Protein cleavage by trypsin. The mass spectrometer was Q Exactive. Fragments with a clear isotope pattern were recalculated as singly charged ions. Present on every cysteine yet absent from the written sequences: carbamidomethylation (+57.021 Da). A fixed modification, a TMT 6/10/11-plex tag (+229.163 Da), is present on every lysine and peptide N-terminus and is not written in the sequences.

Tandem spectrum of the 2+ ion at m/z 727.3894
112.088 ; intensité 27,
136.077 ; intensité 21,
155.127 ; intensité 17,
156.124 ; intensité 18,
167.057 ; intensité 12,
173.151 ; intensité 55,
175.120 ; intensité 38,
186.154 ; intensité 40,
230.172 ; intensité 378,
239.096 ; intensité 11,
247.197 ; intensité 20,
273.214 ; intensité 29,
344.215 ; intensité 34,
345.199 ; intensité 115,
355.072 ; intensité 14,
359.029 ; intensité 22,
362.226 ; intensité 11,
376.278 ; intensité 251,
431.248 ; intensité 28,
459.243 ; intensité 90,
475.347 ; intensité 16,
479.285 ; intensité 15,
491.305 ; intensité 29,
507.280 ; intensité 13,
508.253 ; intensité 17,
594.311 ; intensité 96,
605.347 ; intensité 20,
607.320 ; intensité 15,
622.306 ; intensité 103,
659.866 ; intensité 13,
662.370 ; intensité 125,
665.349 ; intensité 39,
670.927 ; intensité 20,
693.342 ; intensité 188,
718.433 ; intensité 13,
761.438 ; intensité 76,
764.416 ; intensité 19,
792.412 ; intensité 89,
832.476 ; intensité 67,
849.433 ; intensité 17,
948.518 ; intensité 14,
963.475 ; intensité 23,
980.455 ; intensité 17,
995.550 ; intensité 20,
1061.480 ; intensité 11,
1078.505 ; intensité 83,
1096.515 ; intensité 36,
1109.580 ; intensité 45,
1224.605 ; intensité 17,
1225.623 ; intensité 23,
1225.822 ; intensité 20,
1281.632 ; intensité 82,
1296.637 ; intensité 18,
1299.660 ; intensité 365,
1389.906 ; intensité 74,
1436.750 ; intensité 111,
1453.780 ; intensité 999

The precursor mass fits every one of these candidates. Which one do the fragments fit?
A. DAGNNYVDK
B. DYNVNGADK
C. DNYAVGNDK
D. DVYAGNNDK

C, DNYAVGNDK.

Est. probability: 0.99
Fragment assignments: 376.278 is y1 | 491.305 is y2 | 605.347 is y3 | 662.370 is y4 | 761.438 is y5 | 832.476 is y6 | 1109.580 is y8 | 345.199 is b1 | 459.243 is b2 | 622.306 is b3 | 693.342 is b4 | 792.412 is b5 | 849.433 is b6 | 963.475 is b7 | 1078.505 is b8 | 1061.480 is b8-NH3 | 431.248 is a2 | 594.311 is a3 | 665.349 is a4 | 764.416 is a5 | 1453.780 is parent | 136.077 is Y immonium | 230.172 is whole tag